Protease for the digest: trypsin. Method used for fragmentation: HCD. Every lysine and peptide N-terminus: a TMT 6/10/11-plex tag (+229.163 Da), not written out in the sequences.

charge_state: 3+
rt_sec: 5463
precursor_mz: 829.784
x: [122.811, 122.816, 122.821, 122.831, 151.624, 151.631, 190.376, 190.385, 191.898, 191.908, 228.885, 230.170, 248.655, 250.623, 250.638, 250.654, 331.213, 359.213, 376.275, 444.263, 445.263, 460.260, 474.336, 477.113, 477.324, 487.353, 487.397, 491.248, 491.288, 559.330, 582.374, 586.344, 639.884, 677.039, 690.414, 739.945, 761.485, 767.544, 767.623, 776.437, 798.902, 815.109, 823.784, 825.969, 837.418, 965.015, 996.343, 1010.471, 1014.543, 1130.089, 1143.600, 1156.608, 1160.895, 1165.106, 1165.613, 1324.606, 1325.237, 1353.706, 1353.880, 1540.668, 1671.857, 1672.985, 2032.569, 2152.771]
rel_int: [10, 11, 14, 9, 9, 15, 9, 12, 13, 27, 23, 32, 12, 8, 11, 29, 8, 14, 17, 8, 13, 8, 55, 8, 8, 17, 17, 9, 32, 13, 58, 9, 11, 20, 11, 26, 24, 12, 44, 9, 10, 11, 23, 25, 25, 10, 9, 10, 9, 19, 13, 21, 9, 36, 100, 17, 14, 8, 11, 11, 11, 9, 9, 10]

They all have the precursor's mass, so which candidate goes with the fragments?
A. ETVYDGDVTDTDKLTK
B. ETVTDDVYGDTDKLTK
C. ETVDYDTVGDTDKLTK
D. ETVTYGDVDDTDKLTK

Which one? A, ETVYDGDVTDTDKLTK.

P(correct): 99%
Peak assignments:
376.275 → y1
477.324 → y2
474.336 → y4 2+
582.374 → y6 2+
639.884 → y7 2+
690.414 → y8 2+
739.945 → y9 2+
825.969 → y11 2+
965.015 → y13 2+
1014.543 → y14 2+
359.213 → b1
460.260 → b2
559.330 → b3
837.418 → b5
1324.606 → b10
1540.668 → b12
331.213 → a1
823.784 → precursor-H2O 3+
230.170 → cleaved tag